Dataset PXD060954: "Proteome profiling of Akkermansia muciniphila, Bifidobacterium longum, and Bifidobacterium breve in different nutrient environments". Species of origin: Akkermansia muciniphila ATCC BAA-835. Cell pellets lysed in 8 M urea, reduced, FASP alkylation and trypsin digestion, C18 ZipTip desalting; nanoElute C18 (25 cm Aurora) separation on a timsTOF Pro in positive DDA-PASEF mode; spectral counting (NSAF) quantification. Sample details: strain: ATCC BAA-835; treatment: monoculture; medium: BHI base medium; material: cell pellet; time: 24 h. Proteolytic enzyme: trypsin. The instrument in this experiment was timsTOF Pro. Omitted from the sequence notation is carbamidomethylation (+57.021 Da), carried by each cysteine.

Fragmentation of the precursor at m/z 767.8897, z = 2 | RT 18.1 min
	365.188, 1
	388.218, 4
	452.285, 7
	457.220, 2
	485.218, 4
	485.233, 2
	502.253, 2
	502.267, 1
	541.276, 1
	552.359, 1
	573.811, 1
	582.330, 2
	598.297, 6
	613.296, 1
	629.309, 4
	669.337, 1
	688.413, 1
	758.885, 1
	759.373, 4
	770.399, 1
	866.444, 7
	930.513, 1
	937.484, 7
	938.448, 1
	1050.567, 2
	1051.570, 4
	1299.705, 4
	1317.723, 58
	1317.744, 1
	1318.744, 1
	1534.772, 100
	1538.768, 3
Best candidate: GCPGLIAVHQNPSGK
ID confidence: 99%
Modified residues: only the fixed ones; Precursor mass error: -4.8 ppm; Backbone bonds with an ion: 7 of 14; From protein: Ketol-acid reductoisomerase (NADP(+)) (ilvC, B2URB8); Protein positions: 144-158; Organism: Akkermansia muciniphila; Precursor neutral mass: 1533.765 Da; Termini: one end was not made by the enzyme; Residues whose order the peaks leave open: G1-C2, P3-G4, V8-Q10, P12-K15
Assigned peaks:
388.218  y4
452.285  internal PGLIA
457.220  a5
485.218  b5
485.233  y5-NH3
502.267  y5
573.811  y11-NH3 2+
582.330  y11 2+
598.297  b6
613.296  y6-NH3
669.337  b7
758.885  precursor-H2O 2+
759.373  precursor-NH3 2+
866.444  y8
937.484  y9
1050.567  y10
1299.705  y13-H2O
1317.723  y13
1534.772  precursor